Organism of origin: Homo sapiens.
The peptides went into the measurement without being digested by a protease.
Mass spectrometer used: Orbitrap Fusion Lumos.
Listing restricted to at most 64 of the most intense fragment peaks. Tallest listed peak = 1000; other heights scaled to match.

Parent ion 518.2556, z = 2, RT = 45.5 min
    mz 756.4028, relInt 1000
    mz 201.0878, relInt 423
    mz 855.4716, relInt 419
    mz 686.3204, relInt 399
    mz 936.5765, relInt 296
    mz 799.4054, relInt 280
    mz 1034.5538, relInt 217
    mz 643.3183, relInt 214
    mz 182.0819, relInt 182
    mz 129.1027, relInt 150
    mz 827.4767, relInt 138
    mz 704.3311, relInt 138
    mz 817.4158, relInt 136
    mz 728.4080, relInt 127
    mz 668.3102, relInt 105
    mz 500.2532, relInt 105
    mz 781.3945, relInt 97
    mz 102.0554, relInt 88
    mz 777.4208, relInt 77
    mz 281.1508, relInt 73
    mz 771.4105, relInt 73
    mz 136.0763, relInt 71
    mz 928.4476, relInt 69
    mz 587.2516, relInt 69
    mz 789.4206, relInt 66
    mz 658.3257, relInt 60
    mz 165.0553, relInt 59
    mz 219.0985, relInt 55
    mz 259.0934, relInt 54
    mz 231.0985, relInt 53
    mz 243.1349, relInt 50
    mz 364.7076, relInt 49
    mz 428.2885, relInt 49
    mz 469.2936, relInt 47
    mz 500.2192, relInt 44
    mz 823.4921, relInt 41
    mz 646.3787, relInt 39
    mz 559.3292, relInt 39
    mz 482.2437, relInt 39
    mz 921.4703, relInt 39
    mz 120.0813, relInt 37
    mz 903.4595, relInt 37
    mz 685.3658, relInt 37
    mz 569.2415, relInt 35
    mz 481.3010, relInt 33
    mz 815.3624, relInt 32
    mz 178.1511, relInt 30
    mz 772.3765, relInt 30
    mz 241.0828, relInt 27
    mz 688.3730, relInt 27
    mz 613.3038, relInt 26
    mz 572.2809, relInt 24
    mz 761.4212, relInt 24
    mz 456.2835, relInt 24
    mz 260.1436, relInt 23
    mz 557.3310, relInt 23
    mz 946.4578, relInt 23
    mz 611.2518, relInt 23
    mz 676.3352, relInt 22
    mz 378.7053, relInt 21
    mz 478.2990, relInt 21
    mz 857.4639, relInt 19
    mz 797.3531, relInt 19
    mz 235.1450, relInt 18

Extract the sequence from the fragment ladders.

The precursor at m/z 518.2556, charge 2+, has a neutral mass of 1034.497 Da.

y series from the C-terminal end, starting value H2O + H+ (19.018):
y2 219.0985: +200.0807 = maybe A + E, or C + P; order not shown
y(n) 646.3787: +427.2802 = residues left unassigned
y(n) 777.4208: +131.0421 = M
Step from the final y ion to the whole peptide (MH+): 258.08 = a gap consistent with E + E

b series, N-terminal end first, starting from the mass of a proton (1.007):
b2 259.0934: +258.0861 = a gap consistent with E + E
b(n) 704.3311: +445.2377 = residues left unassigned
b(n) 817.4158: +113.0847 = L/I
b(n) 946.4578: +129.0420 = E
From the last b ion to the whole peptide (MH+, less water): 71.04 = A

From b 704.3311, y 646.3787 and the neutral mass: 314.20 = residues left unassigned

Together the steps give [258.0861]M[314.20]LEA, with each open stretch written as its mass. L stands for leucine or isoleucine, which have the same mass.

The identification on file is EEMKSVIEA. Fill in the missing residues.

Gap 258.0861 -> EE (258.085)
Gap 314.20 -> KSV (314.195)
Calculated mass 1034.495 Da; observed 1034.497 Da.

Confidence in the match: firm, 99%
Explained peaks: a1 at 102.0554, y2-H2O at 201.0878, y2 at 219.0985, a2 at 231.0985, b2-H2O at 241.0828, b2 at 259.0934, KSVI internal at 428.2885, b4-H2O at 500.2192, b5-H2O at 587.2516, y6 at 646.3787, a6 at 676.3352, b6-H2O at 686.3204, b6 at 704.3311, y7 at 777.4208, a7 at 789.4206, b7-H2O at 799.4054, b7 at 817.4158, b8-H2O at 928.4476, b8 at 946.4578